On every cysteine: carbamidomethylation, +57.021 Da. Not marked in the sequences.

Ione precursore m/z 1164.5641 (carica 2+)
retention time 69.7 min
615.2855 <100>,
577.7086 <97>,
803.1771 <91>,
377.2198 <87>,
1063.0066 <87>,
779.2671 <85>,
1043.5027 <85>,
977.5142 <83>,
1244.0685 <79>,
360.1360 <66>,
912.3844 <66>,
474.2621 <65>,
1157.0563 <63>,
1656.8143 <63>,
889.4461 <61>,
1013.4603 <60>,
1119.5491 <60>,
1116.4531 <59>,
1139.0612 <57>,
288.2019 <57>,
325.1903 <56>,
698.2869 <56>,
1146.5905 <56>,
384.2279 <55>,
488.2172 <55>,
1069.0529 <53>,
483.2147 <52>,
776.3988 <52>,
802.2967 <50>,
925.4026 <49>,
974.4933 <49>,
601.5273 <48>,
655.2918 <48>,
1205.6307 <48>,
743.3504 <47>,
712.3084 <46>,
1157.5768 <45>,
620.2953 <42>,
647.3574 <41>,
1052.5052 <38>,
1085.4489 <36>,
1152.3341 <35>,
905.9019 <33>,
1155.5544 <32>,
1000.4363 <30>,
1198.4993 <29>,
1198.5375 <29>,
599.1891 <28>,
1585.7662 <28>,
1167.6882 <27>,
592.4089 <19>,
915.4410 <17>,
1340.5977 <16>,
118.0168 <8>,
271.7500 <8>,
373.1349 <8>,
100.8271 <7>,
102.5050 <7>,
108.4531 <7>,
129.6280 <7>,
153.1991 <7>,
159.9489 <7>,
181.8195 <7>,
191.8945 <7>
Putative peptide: NMGGLAAGADAAYIFEEPFDIR
Match probability: 0.75
Measured neutral mass: 2327.114 Da
Peak annotations: 288.2019 [y2], 360.1360 [b4], 615.2855 [b7], 647.3574 [y5], 655.2918 [b8-NH3], 743.3504 [b9], 776.3988 [y6], 912.3844 [b11-NH3], 1000.4363 [b12], 1052.5052 [y8], 1155.5544 [precursor-H2O 2+], 1585.7662 [y13], 1656.8143 [y14]

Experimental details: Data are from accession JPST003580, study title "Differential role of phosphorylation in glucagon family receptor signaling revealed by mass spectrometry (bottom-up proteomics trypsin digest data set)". The material is from Homo sapiens. Sample details: strain: FreeStyle 293-F; material: cells; treatment: glucagon (1-29); dose: 1 µM; time: 10 min. Proteolysis: trypsin.